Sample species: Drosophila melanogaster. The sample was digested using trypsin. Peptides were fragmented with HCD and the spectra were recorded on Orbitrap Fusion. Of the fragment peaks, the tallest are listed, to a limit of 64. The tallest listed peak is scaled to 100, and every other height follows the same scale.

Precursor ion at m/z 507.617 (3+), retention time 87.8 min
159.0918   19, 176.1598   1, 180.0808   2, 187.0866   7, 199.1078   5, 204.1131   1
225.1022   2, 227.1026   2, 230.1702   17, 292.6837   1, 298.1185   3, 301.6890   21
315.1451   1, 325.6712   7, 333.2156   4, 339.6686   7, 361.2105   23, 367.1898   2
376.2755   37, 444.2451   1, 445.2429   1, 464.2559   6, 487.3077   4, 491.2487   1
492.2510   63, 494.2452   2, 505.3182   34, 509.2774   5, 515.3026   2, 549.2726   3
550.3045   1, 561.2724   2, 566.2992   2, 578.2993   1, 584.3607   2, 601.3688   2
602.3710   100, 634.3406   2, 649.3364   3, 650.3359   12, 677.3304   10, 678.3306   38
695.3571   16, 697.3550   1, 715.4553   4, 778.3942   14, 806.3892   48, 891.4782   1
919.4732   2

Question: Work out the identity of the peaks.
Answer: imm W (159.0918), int(PE-CO) (199.1078), int(PE) (227.1026), tag ion (230.1702), y3-H2O++ (292.6837), y3++ (301.6890), int(WQ) (315.1451), a1 (333.2156), b1 (361.2105), y1 (376.2755), a2 (464.2559), y2-H2O (487.3077), b2 (492.2510), y2 (505.3182), y6++ (515.3026), y3-H2O (584.3607), y3 (602.3710), a3 (650.3359), b3 (678.3306), y4 (715.4553), a4 (778.3942), b4 (806.3892), a5 (891.4782), b5 (919.4732)

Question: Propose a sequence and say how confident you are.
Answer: [TMT6plex]-MMWQIPEK[TMT6plex]
Estimated confidence: 0.99

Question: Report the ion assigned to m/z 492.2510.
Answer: At m/z 492.2510: b2, corresponding to the first 2 residues (MM), charge 1+.

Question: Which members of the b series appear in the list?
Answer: b1, b2, b3, b4 and b5.